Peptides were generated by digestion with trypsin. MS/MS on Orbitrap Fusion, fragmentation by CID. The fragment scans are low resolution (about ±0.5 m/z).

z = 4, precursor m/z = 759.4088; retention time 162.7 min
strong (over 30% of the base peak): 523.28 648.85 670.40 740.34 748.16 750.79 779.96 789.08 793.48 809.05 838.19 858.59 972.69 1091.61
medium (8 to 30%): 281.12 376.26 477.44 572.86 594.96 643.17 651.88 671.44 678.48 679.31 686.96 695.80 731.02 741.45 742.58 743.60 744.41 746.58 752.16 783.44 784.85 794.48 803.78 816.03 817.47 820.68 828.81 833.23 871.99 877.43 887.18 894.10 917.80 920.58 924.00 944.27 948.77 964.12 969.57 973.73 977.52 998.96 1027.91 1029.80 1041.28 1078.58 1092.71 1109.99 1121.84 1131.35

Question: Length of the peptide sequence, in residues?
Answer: 22 residues.

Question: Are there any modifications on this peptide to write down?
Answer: Yes, this peptide has a TMT 6/10/11-plex tag on the N-terminus and a TMT 6/10/11-plex tag on K22.

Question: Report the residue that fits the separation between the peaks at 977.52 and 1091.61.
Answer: Gap 114.09: asparagine (N), residue mass 114.04.

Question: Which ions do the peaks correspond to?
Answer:
m/z 376.26: y1
m/z 523.28: y2
m/z 670.40: y3
m/z 817.47: y4
m/z 809.05: y11^2
m/z 858.59: y12^2
m/z 572.86: y12^3
m/z 924.00: y13^2
m/z 972.69: y14^2
m/z 648.85: y14^3
m/z 1029.80: y15^2
m/z 1121.84: y17^2
m/z 748.16: y17^3
m/z 678.48: b4
m/z 793.48: b5
m/z 977.52: b7
m/z 1091.61: b8
m/z 948.77: b15^2
m/z 1041.28: b17^2
m/z 740.34: b18^3
m/z 789.08: b19^3
m/z 838.19: b20^3
m/z 671.44: y3 iso1
m/z 794.48: b5 iso1
m/z 1092.71: b8 iso1

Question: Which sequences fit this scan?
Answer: (tmt)-AYTIDPSNPMVLNHLANHFFFK(tmt) (very high)

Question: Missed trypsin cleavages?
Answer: No missed sites.

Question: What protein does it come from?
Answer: RNA polymerase-associated protein CTR9 homolog (CTR9, Q6PD62), residues 261 to 282.

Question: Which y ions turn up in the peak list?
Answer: y1, y2, y3, y4, y11, y12, y13, y14, y15 and y17.

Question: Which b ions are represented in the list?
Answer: b4, b5, b7, b8, b15, b17, b18, b19 and b20.